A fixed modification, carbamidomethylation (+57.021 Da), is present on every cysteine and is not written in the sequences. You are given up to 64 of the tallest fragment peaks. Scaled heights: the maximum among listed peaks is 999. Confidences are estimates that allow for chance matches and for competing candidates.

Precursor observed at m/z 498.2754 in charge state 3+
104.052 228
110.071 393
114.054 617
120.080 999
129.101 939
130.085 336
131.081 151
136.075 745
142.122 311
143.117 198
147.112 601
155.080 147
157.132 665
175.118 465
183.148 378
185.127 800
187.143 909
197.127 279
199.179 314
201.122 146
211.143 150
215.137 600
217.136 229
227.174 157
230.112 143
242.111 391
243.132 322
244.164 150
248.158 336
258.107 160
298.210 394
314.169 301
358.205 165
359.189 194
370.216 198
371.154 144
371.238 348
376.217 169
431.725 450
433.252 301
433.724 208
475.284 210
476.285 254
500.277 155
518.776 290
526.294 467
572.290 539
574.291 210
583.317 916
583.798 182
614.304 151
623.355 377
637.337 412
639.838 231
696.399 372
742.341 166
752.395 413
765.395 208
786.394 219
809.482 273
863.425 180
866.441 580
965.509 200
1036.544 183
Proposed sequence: LTLEAVTQHEPVR
Certainty: very strong
Chemical formula: C65H109N19O21
Calculated monoisotopic mass: 1491.8045 Da
Matched intensity: 27%
Bond coverage: 9 of 12
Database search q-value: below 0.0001
Source protein: Epiplakin 1 (EPPK1, A0A671YTV5)
Protein positions: 890-902
Order taken from the database: L1-T2, L3-E4, P11-V12
Labelled peaks: 110.071 immonium H; 175.118 y1; 187.143 a2; 197.127 b2-H2O; 215.137 b2; 314.169 internal LEA; 371.238 y3; 433.724 y7^2; 500.277 y4; 518.776 y9^2; 574.291 y10-H2O^2; 637.337 y5; 639.838 y11^2; 765.395 y6; 866.441 y7; 965.509 y8; 1036.544 y9
Further peaks fit a co-eluting peptide: AILLGPPGAGK, 2+, precursor 497.31. Ions: 147.112 y1; 185.127 b2; 298.210 b3; 526.294 y6; 583.317 y7; 696.399 y8; 809.482 y9

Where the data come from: The sample comes from Sparus aurata. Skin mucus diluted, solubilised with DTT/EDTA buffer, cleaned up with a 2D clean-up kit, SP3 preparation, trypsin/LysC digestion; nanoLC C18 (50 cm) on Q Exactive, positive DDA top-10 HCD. Sample conditions: material: skin mucus; treatment: repeated net-handling. The proteins were cleaved with trypsin. The instrument in this experiment was Q Exactive.